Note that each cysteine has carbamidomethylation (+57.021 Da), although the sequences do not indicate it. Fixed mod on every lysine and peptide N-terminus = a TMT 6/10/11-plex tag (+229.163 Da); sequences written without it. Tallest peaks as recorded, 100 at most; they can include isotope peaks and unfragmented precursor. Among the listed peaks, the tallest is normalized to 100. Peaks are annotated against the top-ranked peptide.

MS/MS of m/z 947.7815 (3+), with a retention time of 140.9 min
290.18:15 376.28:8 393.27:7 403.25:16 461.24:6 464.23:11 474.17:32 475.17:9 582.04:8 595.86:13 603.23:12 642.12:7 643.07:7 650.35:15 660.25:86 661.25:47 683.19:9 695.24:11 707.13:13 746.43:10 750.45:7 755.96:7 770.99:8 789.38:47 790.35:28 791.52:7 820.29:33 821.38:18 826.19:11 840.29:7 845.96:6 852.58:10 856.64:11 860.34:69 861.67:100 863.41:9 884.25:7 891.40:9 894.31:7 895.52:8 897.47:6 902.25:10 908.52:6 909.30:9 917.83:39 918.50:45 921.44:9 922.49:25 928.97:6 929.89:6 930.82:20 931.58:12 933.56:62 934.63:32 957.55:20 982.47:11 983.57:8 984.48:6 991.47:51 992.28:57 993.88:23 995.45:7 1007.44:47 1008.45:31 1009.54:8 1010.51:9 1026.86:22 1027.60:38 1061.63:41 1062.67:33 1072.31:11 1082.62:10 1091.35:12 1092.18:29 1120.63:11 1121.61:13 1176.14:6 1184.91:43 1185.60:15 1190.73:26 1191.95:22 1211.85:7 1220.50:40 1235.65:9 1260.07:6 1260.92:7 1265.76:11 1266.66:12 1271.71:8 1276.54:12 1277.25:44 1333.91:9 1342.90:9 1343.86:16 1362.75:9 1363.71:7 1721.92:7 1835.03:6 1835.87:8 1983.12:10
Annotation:
290.18 → y2
393.27 → b1
403.25 → y3
464.23 → b2
474.17 → y4
475.17 → y4 13C
595.86 → b9^2+
603.23 → y5
650.35 → b4
660.25 → y6
661.25 → y6 13C
707.13 → b5
746.43 → b12^2+
789.38 → y7
790.35 → y7 13C
820.29 → b6
821.38 → b6 13C
826.19 → y15^2+
852.58 → b14-18^2+
860.34 → y8
861.67 → b14^2+
917.83 → b15^2+
933.56 → b7
934.63 → b7 13C
982.47 → b16-18^2+
991.47 → b16^2+
1007.44 → y9
1008.45 → y9 13C
1026.86 → b17^2+
1061.63 → b8
1062.67 → b8 13C
1082.62 → b18-18^2+
1091.35 → b18^2+
1120.63 → y10
1184.91 → b20^2+
1190.73 → b9
1220.50 → b21^2+
1235.65 → y11
1276.54 → b22^2+
1333.91 → b23^2+
1362.75 → b11
1363.71 → b11 13C
1721.92 → b14
1835.03 → b15
1835.87 → b15 13C
Suggested sequence: YAGEGLLQEGDEDDLFAEGEALDR (firm)
PTMs: only the fixed ones | Explained intensity: 63% | Backbone bonds with an ion: 21 of 23 | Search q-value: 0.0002 | Taxon: Paratrimastix pyriformis | Observed mass: 2840.323 Da | Residues the ladder does not order: G3-E4, G10-D11

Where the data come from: Organism: Paratrimastix pyriformis. Experimental condition: material: cells; tmt channels: differential centrifugation subcellular fractions (LOPIT). Peptides were generated by digestion with trypsin. These are CID spectra acquired on Orbitrap Fusion. The fragment scans are low resolution (about ±0.5 m/z).